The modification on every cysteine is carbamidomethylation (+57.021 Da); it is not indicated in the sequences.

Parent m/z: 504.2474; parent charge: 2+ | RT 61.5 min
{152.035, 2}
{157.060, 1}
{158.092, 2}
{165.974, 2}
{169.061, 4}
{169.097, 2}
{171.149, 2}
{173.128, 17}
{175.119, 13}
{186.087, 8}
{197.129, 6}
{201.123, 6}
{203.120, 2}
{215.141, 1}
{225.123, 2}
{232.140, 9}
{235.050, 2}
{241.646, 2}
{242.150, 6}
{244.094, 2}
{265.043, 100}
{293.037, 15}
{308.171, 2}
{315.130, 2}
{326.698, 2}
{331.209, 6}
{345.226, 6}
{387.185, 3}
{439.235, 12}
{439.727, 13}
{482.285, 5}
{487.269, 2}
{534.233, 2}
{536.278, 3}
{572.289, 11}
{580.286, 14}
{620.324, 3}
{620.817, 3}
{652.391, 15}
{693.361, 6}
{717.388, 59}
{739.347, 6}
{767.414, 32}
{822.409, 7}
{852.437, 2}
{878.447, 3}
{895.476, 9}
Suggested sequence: GQEISFNGR
Confidence in the match: very likely, 90%
Formula: C42H66N14O15; Calculated monoisotopic mass: 1006.4832 Da; Mass error: -2.9 ppm; Bond coverage: 5 of 8; Protein's organism: Pseudomonas aeruginosa; Observed mass: 1006.480 Da
Fragment assignments: {"158.092": "a2", "169.061": "b2-17", "175.119": "y1", "186.087": "b2", "232.140": "y2", "315.130": "b3", "580.286": "y5", "693.361": "y6", "822.409": "y7"}
Likely interfering peptide: IQDGLHIGR, 2+, precursor 504.78. Ions: b2 242.150, y3 345.226, y4 482.285, y6 652.391, y7 767.414, y8 895.476

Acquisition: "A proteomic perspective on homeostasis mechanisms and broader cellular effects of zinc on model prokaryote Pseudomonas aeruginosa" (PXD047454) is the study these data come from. The sample material stems from Pseudomonas aeruginosa PAO1. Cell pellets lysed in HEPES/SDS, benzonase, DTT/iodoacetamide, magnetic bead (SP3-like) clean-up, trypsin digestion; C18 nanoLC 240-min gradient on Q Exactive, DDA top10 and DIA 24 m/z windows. Sample conditions: material: cells; medium: M9 minimal medium; time: 16 h (mid-log phase). Protease used: trypsin. Source instrument: Q Exactive.